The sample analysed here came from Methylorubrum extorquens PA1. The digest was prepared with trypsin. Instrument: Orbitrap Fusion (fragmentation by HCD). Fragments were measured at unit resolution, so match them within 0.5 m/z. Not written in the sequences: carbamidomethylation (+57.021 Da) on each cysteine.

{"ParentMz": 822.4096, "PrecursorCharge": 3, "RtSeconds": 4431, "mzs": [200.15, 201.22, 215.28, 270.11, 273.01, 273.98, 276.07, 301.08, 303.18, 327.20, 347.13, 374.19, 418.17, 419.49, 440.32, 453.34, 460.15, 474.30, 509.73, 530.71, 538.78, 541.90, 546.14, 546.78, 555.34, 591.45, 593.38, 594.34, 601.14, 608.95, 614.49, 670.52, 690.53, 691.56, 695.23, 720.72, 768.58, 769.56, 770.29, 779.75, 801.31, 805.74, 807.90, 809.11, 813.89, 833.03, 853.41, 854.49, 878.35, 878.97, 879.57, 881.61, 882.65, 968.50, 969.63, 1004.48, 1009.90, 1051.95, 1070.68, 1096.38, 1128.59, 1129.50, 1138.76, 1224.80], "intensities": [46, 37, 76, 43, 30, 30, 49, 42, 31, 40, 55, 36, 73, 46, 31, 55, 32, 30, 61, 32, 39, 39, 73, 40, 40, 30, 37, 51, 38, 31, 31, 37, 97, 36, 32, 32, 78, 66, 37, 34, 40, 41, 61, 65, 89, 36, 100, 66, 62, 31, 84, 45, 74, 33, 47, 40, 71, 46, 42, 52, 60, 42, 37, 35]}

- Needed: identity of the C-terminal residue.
  It is lysine (K).

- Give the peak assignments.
  270.11 b2, 374.19 y4, 593.38 b5, 690.53 y8, 691.56 y8 iso1, 853.41 y9, 854.49 y9 iso1, 968.50 y10, 1128.59 y11, 1129.50 y11 iso1, 1224.80 b11

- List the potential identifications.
  LRPILTLACADLCDYGSGDGAVK
Estimated confidence: 99%
Competing matches: none in contention